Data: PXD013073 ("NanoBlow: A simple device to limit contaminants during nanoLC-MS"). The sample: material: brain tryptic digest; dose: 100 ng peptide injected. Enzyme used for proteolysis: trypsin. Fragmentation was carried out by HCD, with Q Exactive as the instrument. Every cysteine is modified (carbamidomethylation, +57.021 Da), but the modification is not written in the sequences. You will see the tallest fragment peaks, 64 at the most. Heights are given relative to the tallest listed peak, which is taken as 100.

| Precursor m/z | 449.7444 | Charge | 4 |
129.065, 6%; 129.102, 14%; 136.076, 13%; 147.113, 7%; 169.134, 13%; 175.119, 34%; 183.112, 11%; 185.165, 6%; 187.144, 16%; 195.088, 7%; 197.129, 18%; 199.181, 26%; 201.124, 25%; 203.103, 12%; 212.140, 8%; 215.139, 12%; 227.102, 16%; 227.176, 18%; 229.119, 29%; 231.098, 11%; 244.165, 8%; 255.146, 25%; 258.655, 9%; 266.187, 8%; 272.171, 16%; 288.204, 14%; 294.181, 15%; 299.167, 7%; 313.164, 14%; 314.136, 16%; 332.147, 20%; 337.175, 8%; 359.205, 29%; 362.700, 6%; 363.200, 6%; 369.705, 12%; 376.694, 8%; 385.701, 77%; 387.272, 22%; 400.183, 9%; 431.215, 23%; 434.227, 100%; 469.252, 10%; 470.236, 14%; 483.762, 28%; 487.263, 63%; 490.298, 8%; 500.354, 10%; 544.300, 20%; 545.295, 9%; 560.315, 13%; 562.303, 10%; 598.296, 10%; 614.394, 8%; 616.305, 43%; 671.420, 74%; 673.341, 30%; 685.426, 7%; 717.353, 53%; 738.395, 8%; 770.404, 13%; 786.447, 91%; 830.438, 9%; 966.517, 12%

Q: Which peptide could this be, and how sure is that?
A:
  GHHVLEPPVITEQSPR: 0.99

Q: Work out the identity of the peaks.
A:
| m/z | ion |
|---|---|
| 169.13 | internal PV-CO |
| 175.12 | y1 |
| 187.14 | internal IT-CO |
| 195.09 | b2 |
| 197.13 | internal PV |
| 203.10 | internal TE-CO |
| 215.14 | internal IT |
| 227.10 | internal EP |
| 231.10 | internal TE |
| 255.15 | y2-NH3 |
| 272.17 | y2 |
| 294.18 | internal PPV |
| 314.14 | b3-H2O |
| 332.15 | b3 |
| 337.18 | b6^2+ |
| 359.21 | y3 |
| 376.69 | b7-H2O^2+ |
| 385.70 | b7^2+ |
| 431.22 | b4 |
| 434.23 | b8^2+ |
| 469.25 | y4-H2O |
| 470.24 | y4-NH3 |
| 483.76 | b9^2+ |
| 487.26 | y4 |
| 544.30 | b5 |
| 598.30 | y5-H2O |
| 616.31 | y5 |
| 673.34 | b6 |
| 717.35 | y6 |
| 830.44 | y7 |
| 966.52 | b9 |

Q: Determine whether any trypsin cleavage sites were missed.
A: None.

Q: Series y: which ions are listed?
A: y1, y2, y3, y4, y5, y6 and y7.

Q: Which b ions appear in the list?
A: b2, b3, b4, b5, b6, b7, b8 and b9.

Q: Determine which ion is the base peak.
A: The peak at m/z 434.227 is the ion b8^2+, which here means the first 8 residues (GHHVLEPP), charge 2+.